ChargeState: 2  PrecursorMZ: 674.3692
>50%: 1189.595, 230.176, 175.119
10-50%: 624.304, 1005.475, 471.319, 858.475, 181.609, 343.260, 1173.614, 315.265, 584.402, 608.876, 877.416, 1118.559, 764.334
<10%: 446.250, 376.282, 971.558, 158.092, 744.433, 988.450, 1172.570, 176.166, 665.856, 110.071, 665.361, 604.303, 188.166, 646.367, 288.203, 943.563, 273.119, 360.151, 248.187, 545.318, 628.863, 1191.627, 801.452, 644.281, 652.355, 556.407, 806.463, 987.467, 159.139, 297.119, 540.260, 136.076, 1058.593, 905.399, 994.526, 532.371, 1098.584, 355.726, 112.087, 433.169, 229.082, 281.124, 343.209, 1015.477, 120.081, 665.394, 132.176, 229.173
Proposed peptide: [+229.1629]-IQIC[+57.0215]GGLSDR (99%)
PTMs: a TMT 6/10/11-plex tag on the N-terminus and carbamidomethylation on C4
Molecular formula: C53[13C]4H99N16[15N]O18S
Explained intensity: 45%
Cleavages seen: 9 of 9
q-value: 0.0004
Organism: Escherichia coli
Specificity: one end was not made by the enzyme
Fragment matches: y1+ = 175.119, y6+ = 604.303, y7+ = 764.334, y8+ = 877.416, y9+ = 1005.475, b1+ = 343.260, b2+ = 471.319, b3+ = 584.402, b4+ = 744.433, b5+ = 801.452, b6+ = 858.475, b7+ = 971.558, b8+ = 1058.593, b9+ = 1173.614, y1-NH3+ = 158.092, y2-NH3+ = 273.119, y3-NH3+ = 360.151, y9-H2O+ = 987.467, y9-NH3+ = 988.450, a1+ = 315.265, a3+ = 556.407, a7+ = 943.563, precursor-H2O++ = 665.361, precursor-NH3++ = 665.856, imm(R-NH3) = 112.087

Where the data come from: The sample was sourced from Escherichia coli. Digestion of the proteins employed trypsin. The fragmentation method was HCD, and the measurements were made on Orbitrap Fusion.